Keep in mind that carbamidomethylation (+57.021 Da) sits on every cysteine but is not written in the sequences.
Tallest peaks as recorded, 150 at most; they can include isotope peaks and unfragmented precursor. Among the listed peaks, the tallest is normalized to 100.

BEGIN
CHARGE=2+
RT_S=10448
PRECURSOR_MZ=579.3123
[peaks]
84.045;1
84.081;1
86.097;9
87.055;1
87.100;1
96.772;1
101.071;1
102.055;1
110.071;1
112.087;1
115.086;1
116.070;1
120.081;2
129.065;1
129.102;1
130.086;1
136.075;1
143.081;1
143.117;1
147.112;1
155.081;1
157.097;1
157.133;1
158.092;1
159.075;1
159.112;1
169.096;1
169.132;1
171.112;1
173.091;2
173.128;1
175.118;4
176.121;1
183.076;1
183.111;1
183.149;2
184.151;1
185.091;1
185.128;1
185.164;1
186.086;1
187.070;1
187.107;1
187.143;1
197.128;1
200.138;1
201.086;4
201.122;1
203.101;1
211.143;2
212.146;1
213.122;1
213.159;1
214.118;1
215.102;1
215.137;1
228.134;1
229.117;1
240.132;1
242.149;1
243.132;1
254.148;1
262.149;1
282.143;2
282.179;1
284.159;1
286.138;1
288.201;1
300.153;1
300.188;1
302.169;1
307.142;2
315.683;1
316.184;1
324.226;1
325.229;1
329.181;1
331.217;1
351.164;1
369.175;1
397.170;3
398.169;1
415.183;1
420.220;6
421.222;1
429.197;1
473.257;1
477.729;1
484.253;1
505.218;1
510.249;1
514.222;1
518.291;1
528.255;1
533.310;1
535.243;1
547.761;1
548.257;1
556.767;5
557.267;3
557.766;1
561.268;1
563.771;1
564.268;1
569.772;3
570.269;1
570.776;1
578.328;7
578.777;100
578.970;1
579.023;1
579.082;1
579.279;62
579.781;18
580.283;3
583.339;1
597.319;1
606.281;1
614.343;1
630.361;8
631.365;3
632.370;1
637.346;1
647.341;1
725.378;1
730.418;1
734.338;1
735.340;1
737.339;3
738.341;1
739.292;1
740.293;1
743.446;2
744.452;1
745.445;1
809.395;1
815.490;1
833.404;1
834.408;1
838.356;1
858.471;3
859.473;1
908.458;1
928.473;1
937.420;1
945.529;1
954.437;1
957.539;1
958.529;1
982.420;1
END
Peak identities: 84.045 (imm E-H2O) | 84.081 (imm K-NH3) | 86.097 (imm L/I) | 87.100 (imm L/I isotope) | 102.055 (a1) | 129.102 (y1-H2O) | 130.086 (y1-NH3) | 143.117 (int AV-CO) | 147.112 (y1) | 171.112 (int AV) | 173.091 (a2) | 183.076 (b2-H2O) | 183.149 (int LP-CO) | 184.151 (int LP-CO isotope) | 187.107 (int VD-CO) | 201.086 (b2) | 201.122 (int DL-CO) | 211.143 (int LP) | 212.146 (int LP isotope) | 215.102 (int VD) | 229.117 (int DL) | 282.143 (b3-H2O) | 286.138 (int AVD) | 300.153 (b3) | 307.142 (y2) | 315.683 (y5++) | 316.184 (y5++ isotope) | 324.226 (int LPL) | 325.229 (int LPL isotope) | 397.170 (b4-H2O) | 398.169 (b4-H2O isotope) | 415.183 (b4) | 484.253 (int PLLC) | 510.249 (b5-H2O) | 533.310 (y4) | 630.361 (y5) | 631.365 (y5 isotope) | 632.370 (y5 2nd isotope) | 743.446 (y6) | 744.452 (y6 isotope) | 858.471 (y7) | 859.473 (y7 isotope) | 957.539 (y8)
Rank 1: EAVDLPLLCK (prob. 99%)
Mods: only the fixed ones | Theoretical neutral mass: 1156.6162 Da | Precursor error: -5.3 ppm | Matched intensity: 19% | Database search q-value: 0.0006

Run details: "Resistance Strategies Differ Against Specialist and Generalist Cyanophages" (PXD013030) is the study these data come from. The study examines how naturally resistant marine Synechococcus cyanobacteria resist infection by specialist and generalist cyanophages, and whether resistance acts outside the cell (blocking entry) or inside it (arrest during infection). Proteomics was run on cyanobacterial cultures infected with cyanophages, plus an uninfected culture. Sample conditions: organism: Synechococcus; treatment: cyanophage infection. The digesting enzyme was trypsin. Instrument and fragmentation method: Q Exactive, HCD.